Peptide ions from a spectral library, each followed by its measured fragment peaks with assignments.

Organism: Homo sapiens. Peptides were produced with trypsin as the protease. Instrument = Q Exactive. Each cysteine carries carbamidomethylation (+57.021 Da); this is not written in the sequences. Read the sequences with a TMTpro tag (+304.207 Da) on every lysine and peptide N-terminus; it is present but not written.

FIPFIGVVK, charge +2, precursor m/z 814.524
305.217: 7
415.234: 3 [int PFIG]
424.287: 9 [a(1)]
425.944: 3
452.284: 49 [b(1)]
507.821: 3
537.373: 7 [a(2)]
550.387: 9 [y(2)]
565.366: 64 [b(2)]
613.270: 3
706.476: 16 [y(4)]
759.139: 5
819.559: 7 [y(5)]
922.570: 19 [b(5)]
1063.681: 100 [y(7)]
1176.759: 31 [y(8)]
Probability: 99%